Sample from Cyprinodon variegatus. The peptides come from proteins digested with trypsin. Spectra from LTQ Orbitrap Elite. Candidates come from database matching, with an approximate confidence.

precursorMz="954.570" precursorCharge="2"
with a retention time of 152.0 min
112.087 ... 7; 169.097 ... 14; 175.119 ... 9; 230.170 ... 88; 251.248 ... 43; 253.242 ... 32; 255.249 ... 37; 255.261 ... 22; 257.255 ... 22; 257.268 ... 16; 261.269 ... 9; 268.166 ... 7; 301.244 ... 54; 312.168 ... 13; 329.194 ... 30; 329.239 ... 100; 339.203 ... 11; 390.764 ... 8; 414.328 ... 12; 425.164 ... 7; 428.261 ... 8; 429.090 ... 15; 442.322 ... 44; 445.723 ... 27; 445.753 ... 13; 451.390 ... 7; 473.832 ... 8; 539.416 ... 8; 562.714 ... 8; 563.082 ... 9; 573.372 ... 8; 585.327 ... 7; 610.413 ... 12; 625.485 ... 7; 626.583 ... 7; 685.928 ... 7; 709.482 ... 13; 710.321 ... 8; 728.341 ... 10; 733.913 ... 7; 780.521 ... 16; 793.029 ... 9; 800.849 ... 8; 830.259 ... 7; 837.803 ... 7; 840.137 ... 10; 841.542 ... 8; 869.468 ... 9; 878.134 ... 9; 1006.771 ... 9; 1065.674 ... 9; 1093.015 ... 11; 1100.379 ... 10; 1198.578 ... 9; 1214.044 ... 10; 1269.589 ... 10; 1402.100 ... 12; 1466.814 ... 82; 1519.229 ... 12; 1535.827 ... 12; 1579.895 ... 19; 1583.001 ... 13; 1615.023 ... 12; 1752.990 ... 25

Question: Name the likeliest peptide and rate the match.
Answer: (+229.16)-VLPAVAMGNSVIVVPGR [very high, 99%]

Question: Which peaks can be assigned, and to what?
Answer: 112.09 is imm. R-NH3 | 175.12 is y1 | 230.17 is tag ion | 268.17 is internal-PAV | 301.24 is a1 | 312.17 is y3-NH3 | 329.19 is y3 | 329.24 is b1 | 339.20 is internal-PAVA | 414.33 is a2 | 428.26 is y4 | 442.32 is b2 | 610.41 is b4 | 709.48 is b5 | 733.91 is y15^2 | 780.52 is b6 | 1466.81 is y15 | 1579.90 is y16

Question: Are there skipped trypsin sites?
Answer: Zero missed sites.